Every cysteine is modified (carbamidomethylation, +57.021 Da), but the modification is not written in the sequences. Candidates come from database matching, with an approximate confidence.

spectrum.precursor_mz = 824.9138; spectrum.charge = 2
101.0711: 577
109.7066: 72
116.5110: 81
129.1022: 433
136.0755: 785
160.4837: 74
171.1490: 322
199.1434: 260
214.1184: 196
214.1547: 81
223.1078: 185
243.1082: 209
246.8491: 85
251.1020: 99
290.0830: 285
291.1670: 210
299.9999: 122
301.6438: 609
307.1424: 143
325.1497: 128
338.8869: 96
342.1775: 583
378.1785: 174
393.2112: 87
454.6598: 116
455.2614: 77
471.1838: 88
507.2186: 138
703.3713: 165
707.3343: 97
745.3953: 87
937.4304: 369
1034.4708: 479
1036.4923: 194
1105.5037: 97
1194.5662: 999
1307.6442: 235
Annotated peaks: 307.1424 [y2], 378.1785 [y3], 507.2186 [y4], 707.3343 [y6], 937.4304 [y8], 1036.4923 [y9], 1194.5662 [y11], 1307.6442 [y12], 214.1184 [b2], 342.1775 [b3], 455.2614 [b4], 129.1022 [y1-H2O], 325.1497 [b3-NH3], 101.0711 [imm. Q]
Rank 1: VNQIGTVTESLEACK
Estimated confidence: very high, 99%
Other possibilities: none
Molecular formula: C68H117N19O26S; Theoretical neutral mass: 1647.8138 Da; Error: -0.4 ppm; Intensity explained: 48%; Bond coverage: 9 of 14; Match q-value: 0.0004; Observed mass: 1647.813 Da

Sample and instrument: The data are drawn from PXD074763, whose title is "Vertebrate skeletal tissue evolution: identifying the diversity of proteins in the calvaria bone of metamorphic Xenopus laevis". Organism of origin: Xenopus laevis. Experimental condition: material: calvaria bone (frontoparietal); time: stage NF60 (metamorphic tadpole). Proteins were subjected to digestion with trypsin. Spectra were acquired on Q Exactive HF-X. Charge deconvolution was applied to those fragments whose charge was readable.